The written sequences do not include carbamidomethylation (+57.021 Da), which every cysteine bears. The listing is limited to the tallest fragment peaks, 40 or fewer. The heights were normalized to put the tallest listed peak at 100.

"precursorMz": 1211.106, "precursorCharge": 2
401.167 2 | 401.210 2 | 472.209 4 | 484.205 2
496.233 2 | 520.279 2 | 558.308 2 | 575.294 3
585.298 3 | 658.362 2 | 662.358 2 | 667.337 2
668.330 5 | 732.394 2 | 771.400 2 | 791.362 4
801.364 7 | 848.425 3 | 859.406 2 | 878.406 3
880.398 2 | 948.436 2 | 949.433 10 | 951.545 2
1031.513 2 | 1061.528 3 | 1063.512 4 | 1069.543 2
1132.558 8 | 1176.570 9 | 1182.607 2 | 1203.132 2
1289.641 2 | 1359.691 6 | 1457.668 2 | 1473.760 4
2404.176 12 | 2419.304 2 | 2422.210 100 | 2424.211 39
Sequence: LGDDAITDFLAINLASTDYAGHK
Confidence: 99%
PTMs: none; Molecular formula: C107H165N27O37; Intensity explained: 28%; Taxon: Chryseobacterium nematophagum; Order taken from the database: L1-D4, T7-D8, T17-D18, Y19-K23
What each peak is:
- b4, 401.17
- b5, 472.21
- y5, 575.29
- b6, 585.30
- b7-H2O, 668.33
- y7, 791.36
- b8, 801.36
- y8, 878.41
- b9, 948.44
- y9, 949.43
- b10, 1061.53
- b11, 1132.56
- y11, 1176.57
- y12, 1289.64
- b13, 1359.69
- y14, 1473.76

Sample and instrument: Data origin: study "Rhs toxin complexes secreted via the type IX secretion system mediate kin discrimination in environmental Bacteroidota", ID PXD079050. The origin of the sample is Chryseobacterium nematophagum. Sample details: material: culture supernatant (secreted proteins); time: overnight culture; extract: TCA precipitation. Peptides were produced with trypsin as the protease. These spectra were measured on timsTOF HT.